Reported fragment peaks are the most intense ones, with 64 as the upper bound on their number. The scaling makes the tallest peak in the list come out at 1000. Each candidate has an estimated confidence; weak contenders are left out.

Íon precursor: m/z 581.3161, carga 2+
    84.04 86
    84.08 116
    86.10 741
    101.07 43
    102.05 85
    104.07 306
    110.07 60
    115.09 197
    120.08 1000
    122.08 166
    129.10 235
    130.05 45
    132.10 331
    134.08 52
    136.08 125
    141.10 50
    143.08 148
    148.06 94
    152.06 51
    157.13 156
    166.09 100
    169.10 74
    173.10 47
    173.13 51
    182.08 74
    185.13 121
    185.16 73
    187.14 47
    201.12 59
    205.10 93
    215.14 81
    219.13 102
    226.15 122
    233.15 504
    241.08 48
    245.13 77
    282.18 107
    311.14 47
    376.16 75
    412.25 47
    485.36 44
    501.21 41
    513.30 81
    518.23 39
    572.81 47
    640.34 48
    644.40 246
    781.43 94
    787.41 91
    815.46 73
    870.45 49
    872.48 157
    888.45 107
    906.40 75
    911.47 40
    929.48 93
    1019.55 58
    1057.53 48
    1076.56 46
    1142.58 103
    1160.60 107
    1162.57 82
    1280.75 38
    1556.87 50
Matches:
1. AAFGGNPKSVTL (almost certain)
Formula: C52H84N14O16
Precursor error: -1.1 ppm
Share of listed intensity explained: 56%
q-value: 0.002
Ions assigned:
K-NH3 immonium 84.08
L/I immonium 86.10
a(2) 115.09
F immonium 120.08
y(1) 132.10
b(2) 143.08
int VT-CO 173.13
int VT 201.12
int FG 205.10
y(2)-H2O 215.14
int PK 226.15
y(2) 233.15
int FGGN 376.16
int PKSV 412.25
b(6)-NH3 501.21
int PKSVT 513.30
b(6) 518.23
y(6) 644.40
y(8) 815.46
y(9) 872.48
b(10)-H2O 911.47
b(10) 929.48
y(10) 1019.55

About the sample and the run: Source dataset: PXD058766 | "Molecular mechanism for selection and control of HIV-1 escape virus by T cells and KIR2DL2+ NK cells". The study's record names Homo sapiens and Human immunodeficiency virus 1. Conditions of this sample: strain: CD4.221-C*12:02; material: B lymphoblastoid cells; treatment: HIV-1 NL4-3 infection; genotype: virus wild type; time: 3 days post infection; extract: HLA class I peptides (W6/32 immunoprecipitation); fraction: even fraction pool. There was no protease digestion in this experiment. Recorded on Q Exactive HF.